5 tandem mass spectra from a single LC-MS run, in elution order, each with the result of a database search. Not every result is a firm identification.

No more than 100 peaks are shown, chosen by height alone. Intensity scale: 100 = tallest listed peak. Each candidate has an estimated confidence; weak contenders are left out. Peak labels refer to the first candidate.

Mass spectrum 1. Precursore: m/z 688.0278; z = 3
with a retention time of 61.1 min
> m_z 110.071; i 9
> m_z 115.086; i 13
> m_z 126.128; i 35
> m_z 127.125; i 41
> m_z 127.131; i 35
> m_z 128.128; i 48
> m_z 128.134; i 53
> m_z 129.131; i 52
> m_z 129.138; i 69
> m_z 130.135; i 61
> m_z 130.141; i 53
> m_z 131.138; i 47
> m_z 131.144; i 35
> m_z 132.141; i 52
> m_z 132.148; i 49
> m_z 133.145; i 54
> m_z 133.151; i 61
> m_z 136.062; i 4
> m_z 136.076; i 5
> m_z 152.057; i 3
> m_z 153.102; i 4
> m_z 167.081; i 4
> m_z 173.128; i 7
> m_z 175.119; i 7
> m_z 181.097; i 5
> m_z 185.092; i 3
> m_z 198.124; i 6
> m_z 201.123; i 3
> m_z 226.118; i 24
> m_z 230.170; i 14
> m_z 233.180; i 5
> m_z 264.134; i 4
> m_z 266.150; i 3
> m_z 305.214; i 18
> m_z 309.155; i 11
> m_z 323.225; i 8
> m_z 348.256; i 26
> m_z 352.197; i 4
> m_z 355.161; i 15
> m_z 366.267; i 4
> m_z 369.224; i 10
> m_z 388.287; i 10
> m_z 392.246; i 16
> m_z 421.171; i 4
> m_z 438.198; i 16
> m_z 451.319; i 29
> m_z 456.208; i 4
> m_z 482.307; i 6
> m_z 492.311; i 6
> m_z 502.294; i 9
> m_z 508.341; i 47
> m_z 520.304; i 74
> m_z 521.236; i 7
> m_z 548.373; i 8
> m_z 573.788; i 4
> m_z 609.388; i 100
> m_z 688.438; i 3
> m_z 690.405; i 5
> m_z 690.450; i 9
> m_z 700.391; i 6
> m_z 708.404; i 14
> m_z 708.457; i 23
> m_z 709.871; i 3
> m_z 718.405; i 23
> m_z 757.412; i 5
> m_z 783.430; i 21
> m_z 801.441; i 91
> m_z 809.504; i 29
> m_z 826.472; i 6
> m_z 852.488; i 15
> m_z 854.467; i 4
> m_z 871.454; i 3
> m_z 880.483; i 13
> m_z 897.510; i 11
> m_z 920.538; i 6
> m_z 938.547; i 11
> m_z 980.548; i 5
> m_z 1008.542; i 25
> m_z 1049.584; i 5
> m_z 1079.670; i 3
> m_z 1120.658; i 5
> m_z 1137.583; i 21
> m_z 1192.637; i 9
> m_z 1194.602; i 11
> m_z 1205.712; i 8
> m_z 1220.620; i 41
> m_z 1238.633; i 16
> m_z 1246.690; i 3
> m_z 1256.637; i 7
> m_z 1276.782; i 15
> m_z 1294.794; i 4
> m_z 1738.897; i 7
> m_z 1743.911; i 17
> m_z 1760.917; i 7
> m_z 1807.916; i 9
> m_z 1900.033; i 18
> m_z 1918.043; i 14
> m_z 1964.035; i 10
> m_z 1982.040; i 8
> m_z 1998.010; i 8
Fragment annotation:
- 126.128: reporter
- 127.125: reporter
- 127.131: reporter
- 128.128: reporter
- 128.134: reporter
- 129.131: reporter
- 129.138: reporter
- 130.135: reporter
- 130.141: reporter
- 131.138: reporter
- 131.144: reporter
- 132.141: reporter
- 132.148: reporter
- 133.145: reporter
- 133.151: reporter
- 173.128: internal-TV-CO
- 198.124: internal-QP-CO
- 201.123: internal-TV
- 226.118: internal-QP
- 305.214: tag ion
- 355.161: internal-PQE
- 392.246: b1
- 451.319: y1
- 456.208: internal-PQET
- 492.311: a2
- 502.294: b2-H2O
- 508.341: y2
- 520.304: b2
- 609.388: y3
- 690.405: a4
- 690.450: y4-H2O
- 700.391: b4-H2O
- 708.457: y4
- 718.405: b4
- 801.441: b5-H3PO4
- 809.504: y5
- 920.538: y6-H2O
- 938.547: y6
- 1049.584: y7-NH3
- 1246.690: y9-H3PO4
- 1256.637: b9-H3PO4
Putative peptide: [+304.2071]-SQPTT[+79.9663]PQETVTGK[+304.2071], probability 0.99
Mods: a TMTpro tag on the N-terminus, phosphorylation on T5 and a TMTpro tag on K13; Theoretical neutral mass: 2061.0640 Da; Mass error: -1.2 ppm; Bond coverage: 9 of 12; Neutral mass: 2061.062 Da

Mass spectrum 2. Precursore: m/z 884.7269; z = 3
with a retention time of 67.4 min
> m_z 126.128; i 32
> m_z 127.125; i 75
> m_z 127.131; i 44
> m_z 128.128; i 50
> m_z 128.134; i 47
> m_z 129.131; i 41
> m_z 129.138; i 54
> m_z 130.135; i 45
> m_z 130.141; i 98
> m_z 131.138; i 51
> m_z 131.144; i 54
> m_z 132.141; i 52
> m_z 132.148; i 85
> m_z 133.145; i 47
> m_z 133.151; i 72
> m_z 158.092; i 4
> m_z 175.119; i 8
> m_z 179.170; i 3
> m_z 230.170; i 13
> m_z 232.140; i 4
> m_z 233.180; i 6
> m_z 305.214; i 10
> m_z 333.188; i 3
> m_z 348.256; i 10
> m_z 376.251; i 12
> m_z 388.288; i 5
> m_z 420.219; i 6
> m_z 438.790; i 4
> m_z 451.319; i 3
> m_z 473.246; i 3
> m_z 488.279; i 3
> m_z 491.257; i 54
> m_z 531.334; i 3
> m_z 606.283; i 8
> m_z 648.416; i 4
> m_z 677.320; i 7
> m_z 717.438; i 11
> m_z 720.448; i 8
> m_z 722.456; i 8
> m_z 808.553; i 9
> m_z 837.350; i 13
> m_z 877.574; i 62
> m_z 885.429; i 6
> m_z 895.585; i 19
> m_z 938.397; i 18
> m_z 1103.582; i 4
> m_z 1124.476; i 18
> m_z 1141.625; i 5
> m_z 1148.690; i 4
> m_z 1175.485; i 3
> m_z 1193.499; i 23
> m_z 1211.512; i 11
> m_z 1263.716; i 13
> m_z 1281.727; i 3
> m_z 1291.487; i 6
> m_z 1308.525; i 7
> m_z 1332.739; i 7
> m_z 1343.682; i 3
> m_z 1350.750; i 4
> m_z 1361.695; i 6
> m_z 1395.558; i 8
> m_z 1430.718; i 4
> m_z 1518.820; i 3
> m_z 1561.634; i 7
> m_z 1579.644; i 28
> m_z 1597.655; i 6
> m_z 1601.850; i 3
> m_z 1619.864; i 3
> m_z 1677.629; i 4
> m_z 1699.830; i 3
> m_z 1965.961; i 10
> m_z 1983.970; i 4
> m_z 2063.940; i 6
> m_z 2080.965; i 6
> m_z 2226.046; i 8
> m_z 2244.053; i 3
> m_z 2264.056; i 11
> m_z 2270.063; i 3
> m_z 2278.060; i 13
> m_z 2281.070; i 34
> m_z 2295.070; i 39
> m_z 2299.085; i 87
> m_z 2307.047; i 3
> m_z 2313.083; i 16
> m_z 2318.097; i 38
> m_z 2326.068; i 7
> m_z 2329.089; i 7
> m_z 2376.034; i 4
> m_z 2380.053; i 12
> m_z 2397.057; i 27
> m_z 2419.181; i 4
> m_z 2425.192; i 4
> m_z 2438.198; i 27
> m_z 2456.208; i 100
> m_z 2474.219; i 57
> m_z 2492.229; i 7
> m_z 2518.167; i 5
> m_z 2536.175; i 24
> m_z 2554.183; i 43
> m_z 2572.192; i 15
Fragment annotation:
- 126.128: reporter
- 127.125: reporter
- 127.131: reporter
- 128.128: reporter
- 128.134: reporter
- 129.131: reporter
- 129.138: reporter
- 130.135: reporter
- 130.141: reporter
- 131.138: reporter
- 131.144: reporter
- 132.141: reporter
- 132.148: reporter
- 133.145: reporter
- 133.151: reporter
- 158.092: y1-NH3
- 175.119: y1
- 232.140: y2
- 305.214: tag ion
- 333.188: y3
- 348.256: a1
- 376.251: b1
- 420.219: y4
- 473.246: y5-H2O
- 488.279: b3++
- 491.257: y5
- 531.334: b5-H3PO4++
- 606.283: y6
- 677.320: y7
- 808.553: b2
- 837.350: y8
- 877.574: b3-H3PO4
- 938.397: y9
- 1124.476: y10
- 1141.625: b5-H2O
- 1148.690: b6-H3PO4
- 1193.499: y11-H3PO4
- 1263.716: b7-H3PO4
- 1291.487: y11
- 1308.525: y12-H3PO4
- 1343.682: b7-H2O
- 1361.695: b7
- 1395.558: y13-H3PO4
- 1430.718: b8-H3PO4
- 1579.644: y15-H3PO4
- 1677.629: y15
- 2063.940: b13-H3PO4
Putative peptide: [+304.2071]-AK[+304.2071]S[+79.9663]PSSDS[+79.9663]WTC[+57.0215]ADASTGR, probability 0.95
Mods: a TMTpro tag on the N-terminus, a TMTpro tag on K2, phosphorylation on S3, phosphorylation on S8 and carbamidomethylation on C11; Theoretical neutral mass: 2651.1585 Da; Mass error: +0.1 ppm; Bond coverage: 14 of 17; Neutral mass: 2651.159 Da

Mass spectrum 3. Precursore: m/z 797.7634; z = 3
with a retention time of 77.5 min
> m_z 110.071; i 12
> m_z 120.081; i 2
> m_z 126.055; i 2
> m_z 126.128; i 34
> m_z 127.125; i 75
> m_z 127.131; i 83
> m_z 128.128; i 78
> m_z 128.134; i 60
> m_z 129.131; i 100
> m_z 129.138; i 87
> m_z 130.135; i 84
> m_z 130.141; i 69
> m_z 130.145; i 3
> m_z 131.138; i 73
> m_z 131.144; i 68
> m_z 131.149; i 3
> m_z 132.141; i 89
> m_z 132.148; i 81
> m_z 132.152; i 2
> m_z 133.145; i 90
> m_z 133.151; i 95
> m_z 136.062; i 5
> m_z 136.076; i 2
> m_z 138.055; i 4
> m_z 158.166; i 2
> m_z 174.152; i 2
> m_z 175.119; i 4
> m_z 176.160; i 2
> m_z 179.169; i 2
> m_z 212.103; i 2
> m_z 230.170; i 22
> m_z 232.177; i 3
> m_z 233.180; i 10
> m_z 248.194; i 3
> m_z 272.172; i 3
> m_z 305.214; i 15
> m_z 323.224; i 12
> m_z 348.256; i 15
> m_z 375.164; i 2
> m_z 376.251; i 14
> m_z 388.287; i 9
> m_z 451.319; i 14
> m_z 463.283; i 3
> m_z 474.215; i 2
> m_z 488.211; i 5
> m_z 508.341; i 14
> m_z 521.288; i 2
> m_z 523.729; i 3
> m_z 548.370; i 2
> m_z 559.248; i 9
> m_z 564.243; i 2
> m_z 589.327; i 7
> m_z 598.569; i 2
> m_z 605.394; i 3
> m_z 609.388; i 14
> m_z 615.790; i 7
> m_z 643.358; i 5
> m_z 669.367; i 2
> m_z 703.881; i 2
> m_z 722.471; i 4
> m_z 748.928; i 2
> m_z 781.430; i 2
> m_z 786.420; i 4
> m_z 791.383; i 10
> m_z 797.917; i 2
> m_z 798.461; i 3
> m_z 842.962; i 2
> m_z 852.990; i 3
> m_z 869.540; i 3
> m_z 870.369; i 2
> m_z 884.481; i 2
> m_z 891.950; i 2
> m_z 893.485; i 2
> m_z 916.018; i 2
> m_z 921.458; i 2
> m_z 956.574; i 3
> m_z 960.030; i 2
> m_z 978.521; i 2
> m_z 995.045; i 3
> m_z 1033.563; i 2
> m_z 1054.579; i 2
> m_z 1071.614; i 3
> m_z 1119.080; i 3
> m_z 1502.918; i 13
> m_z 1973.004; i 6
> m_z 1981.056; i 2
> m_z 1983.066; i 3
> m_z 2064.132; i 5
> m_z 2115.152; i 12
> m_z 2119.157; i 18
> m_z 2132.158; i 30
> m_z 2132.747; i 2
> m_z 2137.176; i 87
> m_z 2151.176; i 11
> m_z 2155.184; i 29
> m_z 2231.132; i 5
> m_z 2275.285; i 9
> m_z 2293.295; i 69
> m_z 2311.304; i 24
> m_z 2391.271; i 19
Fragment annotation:
- 120.081: Imm-F
- 126.128: reporter
- 127.125: reporter
- 127.131: reporter
- 128.128: reporter
- 128.134: reporter
- 129.131: reporter
- 129.138: reporter
- 130.135: reporter
- 130.141: reporter
- 130.145: reporter
- 131.138: reporter
- 131.144: reporter
- 131.149: reporter
- 132.141: reporter
- 132.148: reporter
- 132.152: reporter
- 133.145: reporter
- 133.151: reporter
- 305.214: tag ion
- 348.256: a1
- 376.251: b1
- 451.319: y1
- 463.283: b2
- 508.341: y2
- 589.327: b4-H3PO4
- 609.388: y3
- 669.367: b9-H3PO4++
- 722.471: y4
- 786.420: b11-H3PO4++
- 791.383: b6-H3PO4
- 842.962: b12-H3PO4++
- 852.990: y11++
- 869.540: y5
- 891.950: b12++
- 893.485: b13-H3PO4++
- 916.018: y13-H3PO4++
- 956.574: y6
- 1502.918: y9
- 2391.271: parent
Putative peptide: [+304.2071]-ASGS[+79.9663]SDK[+304.2071]GGSFLTGK[+304.2071], probability 0.50 or [+304.2071]-ASGSS[+79.9663]DK[+304.2071]GGSFLTGK[+304.2071], probability 0.45
Localization is not certain.
Neutral mass: 2390.268 Da

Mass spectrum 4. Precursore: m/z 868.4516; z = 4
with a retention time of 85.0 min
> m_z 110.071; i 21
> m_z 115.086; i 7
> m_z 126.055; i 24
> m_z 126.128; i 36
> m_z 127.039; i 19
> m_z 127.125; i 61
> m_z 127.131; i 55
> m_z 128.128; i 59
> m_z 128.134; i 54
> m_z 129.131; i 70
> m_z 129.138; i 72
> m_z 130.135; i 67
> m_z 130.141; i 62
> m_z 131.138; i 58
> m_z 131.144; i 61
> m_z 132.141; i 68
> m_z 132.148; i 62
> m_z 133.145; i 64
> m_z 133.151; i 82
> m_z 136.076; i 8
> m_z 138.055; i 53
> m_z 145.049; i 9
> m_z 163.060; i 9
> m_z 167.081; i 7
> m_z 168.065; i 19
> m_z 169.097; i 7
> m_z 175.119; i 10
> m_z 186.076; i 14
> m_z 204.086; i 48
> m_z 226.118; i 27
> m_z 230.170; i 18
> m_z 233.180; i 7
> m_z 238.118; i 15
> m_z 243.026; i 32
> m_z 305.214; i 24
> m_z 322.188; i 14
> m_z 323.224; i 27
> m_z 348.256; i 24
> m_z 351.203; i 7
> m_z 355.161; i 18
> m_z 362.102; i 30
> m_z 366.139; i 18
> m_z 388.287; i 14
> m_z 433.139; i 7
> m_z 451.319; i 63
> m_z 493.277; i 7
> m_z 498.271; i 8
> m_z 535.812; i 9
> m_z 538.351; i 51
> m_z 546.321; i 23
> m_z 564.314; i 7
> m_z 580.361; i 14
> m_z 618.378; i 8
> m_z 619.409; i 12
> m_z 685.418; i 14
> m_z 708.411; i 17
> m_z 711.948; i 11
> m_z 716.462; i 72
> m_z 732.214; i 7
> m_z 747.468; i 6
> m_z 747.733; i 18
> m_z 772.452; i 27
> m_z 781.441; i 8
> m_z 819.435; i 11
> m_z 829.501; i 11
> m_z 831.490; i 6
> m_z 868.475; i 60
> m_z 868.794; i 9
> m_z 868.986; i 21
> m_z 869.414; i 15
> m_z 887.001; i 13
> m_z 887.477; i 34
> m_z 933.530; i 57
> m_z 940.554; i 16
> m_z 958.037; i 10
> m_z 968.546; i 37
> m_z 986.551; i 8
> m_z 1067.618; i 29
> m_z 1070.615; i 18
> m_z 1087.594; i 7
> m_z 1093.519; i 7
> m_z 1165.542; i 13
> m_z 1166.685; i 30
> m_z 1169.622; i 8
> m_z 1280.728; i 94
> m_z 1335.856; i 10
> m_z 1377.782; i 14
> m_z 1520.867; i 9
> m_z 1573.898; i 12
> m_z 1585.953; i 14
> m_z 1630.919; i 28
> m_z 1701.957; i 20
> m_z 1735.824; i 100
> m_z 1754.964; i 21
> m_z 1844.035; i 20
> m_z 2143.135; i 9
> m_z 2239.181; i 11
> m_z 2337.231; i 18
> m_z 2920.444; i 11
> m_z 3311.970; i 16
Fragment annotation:
- 110.071: Imm-H
- 126.128: reporter
- 127.125: reporter
- 127.131: reporter
- 128.128: reporter
- 128.134: reporter
- 129.131: reporter
- 129.138: reporter
- 130.135: reporter
- 130.141: reporter
- 131.138: reporter
- 131.144: reporter
- 132.141: reporter
- 132.148: reporter
- 133.145: reporter
- 133.151: reporter
- 305.214: tag ion
- 351.203: internal-PPVG
- 451.319: y1
- 493.277: internal-PPVGAA
- 538.351: y2
- 685.418: y3
- 772.452: y4
- 831.490: b5
- 887.001: b15++
- 887.477: y5
- 940.554: a6
- 958.037: b17++
- 968.546: b6
- 986.551: b18++
- 1067.618: b7
- 1087.594: y7
- 1166.685: b8
- 1280.728: b9
- 1377.782: b10
- 1573.898: b12
- 1630.919: b13
- 1701.957: b14
- 1844.035: b16
Putative peptide: [+304.2071]-TSLPQHVVNPPVGAAAAGTS[+79.9663]GSSLDSFSK[+304.2071], probability 0.40 or [+304.2071]-TSLPQHVVNPPVGAAAAGTSGS[+79.9663]SLDSFSK[+304.2071], probability 0.35 or [+304.2071]-TSLPQHVVNPPVGAAAAGT[+79.9663]SGSSLDSFSK[+304.2071], probability 0.15
Localization is not certain.
Neutral mass: 3469.777 Da

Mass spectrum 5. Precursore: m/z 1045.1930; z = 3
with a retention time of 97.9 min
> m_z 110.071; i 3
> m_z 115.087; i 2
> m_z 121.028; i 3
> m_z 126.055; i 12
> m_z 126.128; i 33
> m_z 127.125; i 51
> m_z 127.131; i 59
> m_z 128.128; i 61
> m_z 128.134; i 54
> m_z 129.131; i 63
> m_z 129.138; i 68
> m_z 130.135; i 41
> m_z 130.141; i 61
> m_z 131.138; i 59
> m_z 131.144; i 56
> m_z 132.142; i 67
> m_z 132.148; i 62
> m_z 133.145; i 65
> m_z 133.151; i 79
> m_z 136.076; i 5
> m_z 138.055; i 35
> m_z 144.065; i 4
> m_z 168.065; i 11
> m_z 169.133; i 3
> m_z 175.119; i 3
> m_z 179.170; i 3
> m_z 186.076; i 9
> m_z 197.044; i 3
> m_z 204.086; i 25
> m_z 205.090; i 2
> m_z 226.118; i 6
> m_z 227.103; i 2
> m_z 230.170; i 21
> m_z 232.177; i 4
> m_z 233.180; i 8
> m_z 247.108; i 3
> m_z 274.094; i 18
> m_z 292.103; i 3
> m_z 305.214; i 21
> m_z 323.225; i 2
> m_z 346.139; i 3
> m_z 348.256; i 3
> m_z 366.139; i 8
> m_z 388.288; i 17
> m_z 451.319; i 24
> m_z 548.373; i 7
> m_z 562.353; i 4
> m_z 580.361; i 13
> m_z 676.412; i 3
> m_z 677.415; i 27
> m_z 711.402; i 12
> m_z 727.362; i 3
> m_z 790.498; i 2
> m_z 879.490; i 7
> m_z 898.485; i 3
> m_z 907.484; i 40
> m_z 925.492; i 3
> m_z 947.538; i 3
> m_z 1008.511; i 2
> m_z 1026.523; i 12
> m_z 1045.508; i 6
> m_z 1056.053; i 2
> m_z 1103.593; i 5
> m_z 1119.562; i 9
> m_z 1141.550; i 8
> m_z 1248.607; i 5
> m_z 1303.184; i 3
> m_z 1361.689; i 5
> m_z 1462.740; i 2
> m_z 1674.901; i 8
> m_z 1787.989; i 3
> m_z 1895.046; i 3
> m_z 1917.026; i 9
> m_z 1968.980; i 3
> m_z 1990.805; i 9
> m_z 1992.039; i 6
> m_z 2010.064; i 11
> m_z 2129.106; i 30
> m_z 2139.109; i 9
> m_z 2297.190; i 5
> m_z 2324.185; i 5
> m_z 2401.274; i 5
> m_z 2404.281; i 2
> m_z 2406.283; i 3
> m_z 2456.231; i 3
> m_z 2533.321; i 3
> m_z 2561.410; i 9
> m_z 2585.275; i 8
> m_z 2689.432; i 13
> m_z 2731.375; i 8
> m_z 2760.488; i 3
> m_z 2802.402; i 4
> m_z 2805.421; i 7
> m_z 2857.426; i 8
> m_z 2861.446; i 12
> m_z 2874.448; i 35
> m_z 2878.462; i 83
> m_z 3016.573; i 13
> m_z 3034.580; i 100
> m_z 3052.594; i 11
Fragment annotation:
- 126.128: reporter
- 127.125: reporter
- 127.131: reporter
- 128.128: reporter
- 128.134: reporter
- 129.131: reporter
- 129.138: reporter
- 130.135: reporter
- 130.141: reporter
- 131.138: reporter
- 131.144: reporter
- 132.142: reporter
- 132.148: reporter
- 133.145: reporter
- 133.151: reporter
- 136.076: Imm-Y
- 305.214: tag ion
- 346.139: b3-H3PO4
- 451.319: y1
- 562.353: y2-H2O
- 580.361: y2
- 711.402: y3
- 907.484: b5-H3PO4
- 1008.511: y5-H2O
- 1026.523: y5
- 1056.053: y12-H2O++
- 1119.562: b7-H3PO4
- 1141.550: y6
- 1248.607: b8-H3PO4
- 1361.689: b9-H3PO4
- 1462.740: b10-H3PO4
- 1674.901: y8
- 1787.989: y9
- 1895.046: b11-H3PO4
- 1917.026: y10
- 2010.064: b12-H3PO4
- 2129.106: y12
- 2139.109: b13-H3PO4
- 2456.231: b15-H3PO4
- 2561.410: y13
- 2585.275: b16-H3PO4
Putative peptide: [+42.0106]-S[+79.9663]YAEK[+304.2071]PDEITK[+304.2071]DEWMEK[+304.2071], probability 0.99
Mods: acetylation on the N-terminus, phosphorylation on S1, a TMTpro tag on K5, a TMTpro tag on K11 and a TMTpro tag on K17; Theoretical neutral mass: 3132.5548 Da; Mass error: +0.7 ppm; Bond coverage: 10 of 16; Neutral mass: 3132.557 Da

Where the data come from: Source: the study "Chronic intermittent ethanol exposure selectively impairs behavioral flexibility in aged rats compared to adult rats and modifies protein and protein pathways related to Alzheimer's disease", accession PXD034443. Organism of origin: Rattus norvegicus. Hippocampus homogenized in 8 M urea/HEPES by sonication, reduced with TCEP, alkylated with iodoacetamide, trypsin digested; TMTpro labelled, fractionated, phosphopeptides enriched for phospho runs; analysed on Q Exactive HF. Digestion of the proteins employed trypsin. Analysis was carried out on Q Exactive HF.